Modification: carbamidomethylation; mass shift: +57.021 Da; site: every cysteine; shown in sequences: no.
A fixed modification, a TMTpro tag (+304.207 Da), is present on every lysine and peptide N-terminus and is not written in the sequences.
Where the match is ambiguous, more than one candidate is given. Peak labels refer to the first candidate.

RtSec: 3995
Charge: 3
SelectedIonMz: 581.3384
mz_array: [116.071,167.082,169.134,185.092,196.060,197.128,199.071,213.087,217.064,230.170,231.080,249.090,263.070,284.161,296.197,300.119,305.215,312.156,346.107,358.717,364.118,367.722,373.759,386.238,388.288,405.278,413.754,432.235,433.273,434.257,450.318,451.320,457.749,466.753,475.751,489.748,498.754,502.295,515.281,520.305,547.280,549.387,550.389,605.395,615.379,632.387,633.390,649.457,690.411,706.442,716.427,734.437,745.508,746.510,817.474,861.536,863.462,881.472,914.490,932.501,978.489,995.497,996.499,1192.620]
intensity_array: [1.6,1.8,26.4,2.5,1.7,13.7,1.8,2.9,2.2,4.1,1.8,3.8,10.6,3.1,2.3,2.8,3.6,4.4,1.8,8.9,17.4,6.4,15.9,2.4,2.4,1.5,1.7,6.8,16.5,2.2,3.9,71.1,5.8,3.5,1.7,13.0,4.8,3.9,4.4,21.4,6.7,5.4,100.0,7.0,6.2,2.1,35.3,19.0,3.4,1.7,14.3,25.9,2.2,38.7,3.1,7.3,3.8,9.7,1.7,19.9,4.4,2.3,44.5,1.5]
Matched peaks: internal-PV-CO at 169.134, internal-DP-CO at 185.092, internal-PV at 197.128, internal-DP at 213.087, internal-TM(ox)-H2O at 231.080, internal-TM(ox) at 249.090, internal-M(ox)D at 263.070, internal-PVV at 296.197, intact tag at 305.215, internal-DPV at 312.156, internal-TM(ox)D-H2O at 346.107, internal-TM(ox)D at 364.118, y4(2+) at 373.759, a1 at 405.278, b1 at 433.273, y1 at 451.320, b2-H2O at 502.295, b2 at 520.305, y2 at 550.389, a3 at 605.395, b3-H2O at 615.379, b3 at 633.390, y3 at 649.457, a4 at 706.442, b4-H2O at 716.427, b4 at 734.437, y4 at 746.510, b5-CH4SO at 817.474, y5 at 861.536, b5-H2O at 863.462, b5 at 881.472, b6-CH4SO at 932.501, b6-H2O at 978.489, b6 at 996.499, b8 at 1192.620
Candidate sequences:
  QSLTM(ox)DPVVK: high, 99%
Monoisotopic mass: 1740.9941 Da; Mass error: -0.4 ppm; Intensity explained: 84%; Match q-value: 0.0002; Taxon: Homo sapiens; Measured neutral mass: 1740.993 Da

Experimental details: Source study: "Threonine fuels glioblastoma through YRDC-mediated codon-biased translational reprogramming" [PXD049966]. Sample from Homo sapiens. Experimental condition: strain: GSC456; material: glioblastoma stem cells; health: glioblastoma; fraction: 04. The digest was prepared with trypsin. The fragmentation method was HCD, and the measurements were made on Orbitrap Fusion Lumos.